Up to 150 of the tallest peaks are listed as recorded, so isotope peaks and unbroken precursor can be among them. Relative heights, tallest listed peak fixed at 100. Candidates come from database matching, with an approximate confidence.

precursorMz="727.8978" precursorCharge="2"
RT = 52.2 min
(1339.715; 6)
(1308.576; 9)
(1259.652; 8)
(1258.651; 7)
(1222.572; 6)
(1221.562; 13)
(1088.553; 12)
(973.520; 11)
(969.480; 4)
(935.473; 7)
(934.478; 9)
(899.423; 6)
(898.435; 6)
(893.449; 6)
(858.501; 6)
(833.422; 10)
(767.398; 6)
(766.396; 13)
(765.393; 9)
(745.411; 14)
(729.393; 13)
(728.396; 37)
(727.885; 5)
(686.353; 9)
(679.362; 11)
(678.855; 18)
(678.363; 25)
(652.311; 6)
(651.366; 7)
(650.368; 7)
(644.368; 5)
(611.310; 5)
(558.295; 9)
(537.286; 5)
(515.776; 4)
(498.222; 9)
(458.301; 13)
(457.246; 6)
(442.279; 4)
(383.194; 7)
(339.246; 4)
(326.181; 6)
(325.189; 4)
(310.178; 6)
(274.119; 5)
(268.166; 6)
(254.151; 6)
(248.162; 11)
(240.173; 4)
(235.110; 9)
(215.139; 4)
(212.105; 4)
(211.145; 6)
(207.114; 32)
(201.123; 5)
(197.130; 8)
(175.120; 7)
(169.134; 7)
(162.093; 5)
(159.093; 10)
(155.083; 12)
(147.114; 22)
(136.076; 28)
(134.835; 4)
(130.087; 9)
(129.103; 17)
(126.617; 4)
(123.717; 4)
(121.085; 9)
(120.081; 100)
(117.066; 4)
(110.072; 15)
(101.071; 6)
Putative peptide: VPGLDDITGEPLTK
Posterior probability: 0.90
PTMs: none
Calculated monoisotopic mass: 1453.7664 Da
Precursor error: +10.0 ppm
Share of listed intensity explained: 28%
Organism: Saccharomyces cerevisiae
Peak annotations: y13²⁺ at 678.363; y1 at 147.114; y1-H2O at 129.103; y7 at 745.411; y4 at 458.301; y10 at 1088.553; y9 at 973.520; y2 at 248.162; internal PGLDD at 498.222; y1-NH3 at 130.087; y12+i at 1259.652; b2 at 197.130; internal PGLD at 383.194; y12 at 1258.651; a2 at 169.134; y8 at 858.501; internal PGL at 268.166; b3 at 254.151; y6 at 644.368; internal PGLDDI at 611.310

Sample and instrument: Sample source (organism): Saccharomyces cerevisiae. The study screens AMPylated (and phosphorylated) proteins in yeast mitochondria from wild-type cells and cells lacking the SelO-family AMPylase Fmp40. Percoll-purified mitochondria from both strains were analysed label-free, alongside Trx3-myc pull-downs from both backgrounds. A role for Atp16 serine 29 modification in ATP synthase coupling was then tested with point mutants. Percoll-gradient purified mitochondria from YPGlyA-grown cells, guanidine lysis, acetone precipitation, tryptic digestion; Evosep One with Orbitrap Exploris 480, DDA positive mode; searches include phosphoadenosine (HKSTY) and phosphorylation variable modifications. The sample: material: mitochondria; genotype: wild type; method: Orbitrap Exploris 480, DDA positive mode. Enzyme: trypsin. Tandem mass spectra were obtained by HCD.